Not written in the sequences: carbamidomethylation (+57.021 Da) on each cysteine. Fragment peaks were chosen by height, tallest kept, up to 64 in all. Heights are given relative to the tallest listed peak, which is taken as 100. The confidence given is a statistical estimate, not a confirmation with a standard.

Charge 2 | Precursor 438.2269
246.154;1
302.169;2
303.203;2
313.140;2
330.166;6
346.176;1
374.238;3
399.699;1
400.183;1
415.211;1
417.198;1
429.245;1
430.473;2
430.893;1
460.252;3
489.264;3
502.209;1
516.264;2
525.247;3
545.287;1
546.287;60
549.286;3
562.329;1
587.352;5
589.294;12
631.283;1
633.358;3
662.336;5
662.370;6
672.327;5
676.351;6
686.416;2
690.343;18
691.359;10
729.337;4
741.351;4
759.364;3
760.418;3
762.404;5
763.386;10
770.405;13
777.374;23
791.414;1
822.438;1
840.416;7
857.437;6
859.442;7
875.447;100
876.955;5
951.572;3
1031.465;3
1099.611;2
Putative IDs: {"DK[hydroxyisobutyryl]GDAGVK": 0.90}
Modifications: hydroxyisobutyrylation on K2
Formula: C36H62N10O15
Backbone bonds with an ion: 6 of 7
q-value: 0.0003
Measured neutral mass: 874.439 Da
What each peak is: 303.203 -> y(3), 374.238 -> y(4), 489.264 -> y(5), 546.287 -> y(6), 760.418 -> y(7), 330.166 -> b(2), 502.209 -> b(4), 729.337 -> b(7), 313.140 -> b(2)-NH3, 302.169 -> a(2), 875.447 -> p

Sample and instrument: Sample source (organism): Mus musculus. The sample: material: kidney. The protein sample was treated with trypsin for digestion. Which instrument? timsTOF Pro. Note that fragments of known charge are reported as if singly charged.